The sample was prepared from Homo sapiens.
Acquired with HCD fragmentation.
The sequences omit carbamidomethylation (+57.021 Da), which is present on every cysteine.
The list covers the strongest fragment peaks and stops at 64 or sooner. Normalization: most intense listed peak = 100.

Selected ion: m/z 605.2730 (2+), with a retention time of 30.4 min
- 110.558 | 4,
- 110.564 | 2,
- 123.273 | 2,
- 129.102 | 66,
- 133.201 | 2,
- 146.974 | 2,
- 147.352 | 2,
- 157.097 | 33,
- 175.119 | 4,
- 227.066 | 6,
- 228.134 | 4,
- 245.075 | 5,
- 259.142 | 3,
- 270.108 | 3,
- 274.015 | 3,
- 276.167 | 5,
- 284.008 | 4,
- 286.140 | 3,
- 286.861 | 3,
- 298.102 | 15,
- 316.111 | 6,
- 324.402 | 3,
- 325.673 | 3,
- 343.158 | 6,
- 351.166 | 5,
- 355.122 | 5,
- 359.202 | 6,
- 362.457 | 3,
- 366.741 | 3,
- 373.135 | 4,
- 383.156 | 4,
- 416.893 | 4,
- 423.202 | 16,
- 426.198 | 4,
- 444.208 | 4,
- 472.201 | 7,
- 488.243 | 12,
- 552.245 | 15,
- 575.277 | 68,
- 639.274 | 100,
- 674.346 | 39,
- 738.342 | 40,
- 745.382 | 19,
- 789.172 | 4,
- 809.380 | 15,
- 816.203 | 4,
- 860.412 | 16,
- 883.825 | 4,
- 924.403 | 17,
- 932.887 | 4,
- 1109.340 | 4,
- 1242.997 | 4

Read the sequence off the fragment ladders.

A neutral mass of 1208.531 Da follows from the precursor at m/z 605.2730 with charge 2+.

Stepping through the y ions from the C-terminus, beginning from water plus a proton (19.018):
y1 175.119: +156.101 = R
y2 276.167: +101.048 = T
y3 423.202: +147.035 = M(+15.99)
y4 552.245: +129.043 = E
y5 639.274: +87.029 = S
y6 738.342: +99.068 = V
y7 809.380: +71.038 = A
y8 924.403: +115.023 = D
From the final y ion to the full peptide (MH+): 285.14 = tentatively E + R, or V + W, order unknown

b series (read from the N-terminus; start 1.007, a proton):
b ion 157.097: +156.090 = tentatively R, or G + V, order unknown
b ion 286.140: +129.043 = E
b ion 472.201: +186.061 = tentatively W, or A + D, or E + G, order unknown

What the steps support is [156.090]EDAVSEM[Oxidation]TR; they leave the rest open.

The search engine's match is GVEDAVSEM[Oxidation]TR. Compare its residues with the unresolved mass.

156.090 = GV (calculated 156.090)
Total: 1208.534 Da calculated, 1208.531 Da from the precursor.

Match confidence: 0.99
Labelled peaks:
175.12 y1
276.17 y2
423.20 y3
552.25 y4
639.27 y5
738.34 y6
809.38 y7
924.40 y8
157.10 b2
286.14 b3
472.20 b5
259.14 y2-NH3
359.20 y3-CH4SO
488.24 y4-CH4SO
575.28 y5-CH4SO
674.35 y6-CH4SO
745.38 y7-CH4SO
860.41 y8-CH4SO
383.16 b4-H2O
129.10 a2
444.21 a5
227.07 int(ED-H2O)
245.08 int(ED)
298.10 int(EDA-H2O)
316.11 int(EDA)